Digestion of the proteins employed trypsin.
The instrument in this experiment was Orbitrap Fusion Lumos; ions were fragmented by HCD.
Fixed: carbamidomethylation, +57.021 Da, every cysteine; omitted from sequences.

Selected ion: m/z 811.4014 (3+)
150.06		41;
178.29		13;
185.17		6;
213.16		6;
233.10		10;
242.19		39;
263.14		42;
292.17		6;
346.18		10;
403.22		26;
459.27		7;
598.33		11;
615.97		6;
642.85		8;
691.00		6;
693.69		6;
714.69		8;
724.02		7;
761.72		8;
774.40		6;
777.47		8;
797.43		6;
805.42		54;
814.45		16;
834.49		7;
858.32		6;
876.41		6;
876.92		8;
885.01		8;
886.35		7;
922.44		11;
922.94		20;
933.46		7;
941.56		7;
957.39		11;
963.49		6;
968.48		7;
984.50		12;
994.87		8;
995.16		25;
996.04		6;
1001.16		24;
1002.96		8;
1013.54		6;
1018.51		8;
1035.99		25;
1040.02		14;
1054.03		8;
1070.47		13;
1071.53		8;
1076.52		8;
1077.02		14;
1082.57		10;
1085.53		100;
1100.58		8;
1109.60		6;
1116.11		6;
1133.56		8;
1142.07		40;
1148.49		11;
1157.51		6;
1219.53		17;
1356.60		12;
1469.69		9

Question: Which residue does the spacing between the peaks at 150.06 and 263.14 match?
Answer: The spacing of 113.08 matches leucine or isoleucine (L/I), whose residue mass is 113.08.

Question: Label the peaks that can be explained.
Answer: 1085.53: b19^2, 263.14: y2, 150.06: y1, 1142.07: b20^2, 1035.99: b18^2, 1219.53: y10, 814.45: b7, 1077.02: b19-NH3^2, 1148.49: y9, 346.18: b3, 1082.57: b10-H2O, 233.10: b2, 1100.58: b10, 1076.52: b19-H2O^2, 1133.56: b20-NH3^2, 459.27: b4, 1013.54: b9, 185.17: internal VL-CO, 213.16: internal VL, 797.43: b7-NH3

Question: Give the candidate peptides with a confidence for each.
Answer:
#1 TMLLQNIAQSIAYNHPDCVLM - 0.99

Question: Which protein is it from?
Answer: Transcription termination factor Rho (rho, P0AG32), residues 185 to 205.